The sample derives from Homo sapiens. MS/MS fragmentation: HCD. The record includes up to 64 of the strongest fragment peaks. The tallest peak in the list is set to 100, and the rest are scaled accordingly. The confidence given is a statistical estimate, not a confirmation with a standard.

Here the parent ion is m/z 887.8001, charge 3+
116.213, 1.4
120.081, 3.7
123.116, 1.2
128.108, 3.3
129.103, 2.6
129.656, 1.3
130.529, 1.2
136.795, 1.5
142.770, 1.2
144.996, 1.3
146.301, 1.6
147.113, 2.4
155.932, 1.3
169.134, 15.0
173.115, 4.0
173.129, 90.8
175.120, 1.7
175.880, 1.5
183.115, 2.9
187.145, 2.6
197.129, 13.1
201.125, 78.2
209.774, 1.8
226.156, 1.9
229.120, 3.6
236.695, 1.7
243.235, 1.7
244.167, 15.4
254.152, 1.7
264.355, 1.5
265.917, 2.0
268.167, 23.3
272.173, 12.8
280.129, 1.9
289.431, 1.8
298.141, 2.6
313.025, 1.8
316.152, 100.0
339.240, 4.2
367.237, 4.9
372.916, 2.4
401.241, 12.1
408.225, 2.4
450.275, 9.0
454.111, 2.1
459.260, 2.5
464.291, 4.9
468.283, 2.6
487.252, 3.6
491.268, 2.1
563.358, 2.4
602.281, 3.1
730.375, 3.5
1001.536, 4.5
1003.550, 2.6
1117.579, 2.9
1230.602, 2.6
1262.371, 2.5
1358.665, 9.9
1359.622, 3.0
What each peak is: y1 (147.113) | y2 (244.167) | y4 (487.252) | y5 (602.281) | y6 (730.375) | y9 (1001.536) | y11 (1230.602) | y13 (1358.665) | b2 (201.125) | b3 (316.152) | y1-H2O (129.103) | y2-H2O (226.156) | b2-H2O (183.115) | b3-H2O (298.141) | a2 (173.129) | internal PV-CO (169.134) | internal PV (197.129) | internal LD (229.120) | internal PVA (268.167) | internal PVAV (367.237) | internal PVAVT (468.283) | imm. F (120.081)
Putative peptide: SLDIPVAVTIFFGANDSALKDENPK, 90%
Mass error: +3.3 ppm
Matched intensity: 78%
Residues whose order the peaks leave open: S1-L2, I4-F12, G13-A14, N15-D16, S17-L19, E22-N23